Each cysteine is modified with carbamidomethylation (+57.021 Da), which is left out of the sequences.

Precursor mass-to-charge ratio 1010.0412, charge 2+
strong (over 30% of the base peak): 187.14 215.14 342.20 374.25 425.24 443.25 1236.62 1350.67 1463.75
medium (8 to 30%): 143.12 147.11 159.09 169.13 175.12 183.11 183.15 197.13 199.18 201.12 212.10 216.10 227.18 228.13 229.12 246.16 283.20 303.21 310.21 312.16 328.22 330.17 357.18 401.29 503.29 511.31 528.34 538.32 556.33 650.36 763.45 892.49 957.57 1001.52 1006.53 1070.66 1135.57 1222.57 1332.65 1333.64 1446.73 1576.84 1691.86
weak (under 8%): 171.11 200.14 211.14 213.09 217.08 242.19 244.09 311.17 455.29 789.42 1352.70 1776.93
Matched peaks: 147.11 y1, 303.21 y2, 374.25 y3, 503.29 y4, 650.36 y5, 763.45 y6, 892.49 y7, 1006.53 y8, 1135.57 y9, 1236.62 y10, 1350.67 y11, 1463.75 y12, 1576.84 y13, 1691.86 y14, 215.14 b2, 328.22 b3, 443.25 b4, 556.33 b5, 1332.65 y11-18, 1333.64 y11-17, 1446.73 y12-17, 197.13 b2-18, 310.21 b3-18, 425.24 b4-18, 538.32 b5-18, 1352.70 b12-17, 187.14 a2, 528.34 a5, 199.18 internal-LL-28, 200.14 internal-LN-28, 201.12 internal-LD-28, 216.10 internal-NT, 227.18 internal-LL, 228.13 internal-LN, 229.12 internal-LD, 244.09 internal-EN, 342.20 internal-LLD, 357.18 internal-NEL, 455.29 internal-LLDL
Top candidate: TLLDLLNTENELFEARK, 0.99
Monoisotopic mass: 2018.0684 Da
Precursor mass error: -0.3 ppm
Explained intensity: 80%
Backbone bonds with an ion: 15 of 16
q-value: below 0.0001
Observed mass: 2018.068 Da

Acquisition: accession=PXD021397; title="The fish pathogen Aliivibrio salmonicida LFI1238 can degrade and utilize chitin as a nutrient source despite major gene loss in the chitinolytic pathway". Biological source: Aliivibrio salmonicida LFI1238. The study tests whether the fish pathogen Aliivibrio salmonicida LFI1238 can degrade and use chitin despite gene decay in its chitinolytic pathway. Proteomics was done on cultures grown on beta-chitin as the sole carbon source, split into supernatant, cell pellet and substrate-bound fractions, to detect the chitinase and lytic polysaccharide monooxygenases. The sample: strain: LFI1238; medium: minimal medium with 1% beta-chitin as sole carbon source; time: mid-exponential phase. Digested with trypsin. The fragmentation method was HCD, and the measurements were made on Q Exactive.